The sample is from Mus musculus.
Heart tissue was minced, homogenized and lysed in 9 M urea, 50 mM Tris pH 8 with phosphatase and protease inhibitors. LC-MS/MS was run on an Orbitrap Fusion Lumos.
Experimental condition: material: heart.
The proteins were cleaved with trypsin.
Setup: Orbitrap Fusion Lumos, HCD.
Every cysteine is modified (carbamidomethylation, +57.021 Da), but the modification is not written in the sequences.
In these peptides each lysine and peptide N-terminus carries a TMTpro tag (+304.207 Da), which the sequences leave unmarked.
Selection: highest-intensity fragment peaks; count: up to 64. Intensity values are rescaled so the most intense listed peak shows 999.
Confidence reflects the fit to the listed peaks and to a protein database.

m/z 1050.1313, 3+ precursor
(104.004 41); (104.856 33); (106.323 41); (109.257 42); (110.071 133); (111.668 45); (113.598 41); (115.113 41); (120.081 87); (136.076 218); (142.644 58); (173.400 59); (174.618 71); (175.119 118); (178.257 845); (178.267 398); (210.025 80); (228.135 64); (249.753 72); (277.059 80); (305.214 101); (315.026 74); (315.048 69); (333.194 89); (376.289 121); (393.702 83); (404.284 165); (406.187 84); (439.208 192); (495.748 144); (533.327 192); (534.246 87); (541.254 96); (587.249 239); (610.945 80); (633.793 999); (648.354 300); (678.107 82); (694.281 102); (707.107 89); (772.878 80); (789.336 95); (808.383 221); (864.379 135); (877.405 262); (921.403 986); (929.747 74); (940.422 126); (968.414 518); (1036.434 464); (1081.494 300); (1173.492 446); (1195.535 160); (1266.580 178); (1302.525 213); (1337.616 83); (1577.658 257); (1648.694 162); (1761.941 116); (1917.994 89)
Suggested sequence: VEDCCLNAAYAFQEHDGGLCQACR - 0.99
Formula: C123[13C]7H199N37[15N]2O44S4 | Theoretical neutral mass: 3147.3592 Da | Matched intensity: 58% | Bond coverage: 20 of 23 | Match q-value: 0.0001 | Protein match: Properdin (Cfp, P11680) | Protein's organism: Mus musculus | Neutral mass: 3147.372 Da | Residues the ladder does not order: F12-Q13, G18-L19, A22-C23
What each peak is:
y1 +R 175.119
y3 +AC 406.187
y4 +Q 534.246
y5 +C 694.281
y7 +GL 864.379
y8 +G 921.403
y9 +D 1036.434
y10 +H 1173.492
y10^2+ 587.249
y11 +E 1302.525
y13 +FQ 1577.658
y13^2+ 789.336
y14 +A 1648.694
b1 +V 404.284
b2 +E 533.327
b3 +D 648.354
b4 +C 808.383
b5 +C 968.414
b6 +L 1081.494
b7 +N 1195.535
b8 +A 1266.580
b9 +A 1337.616
a1 376.289
a5 940.422
int. LN 228.135
H immonium 110.071
F immonium 120.081
Y immonium 136.076
intact tag 305.214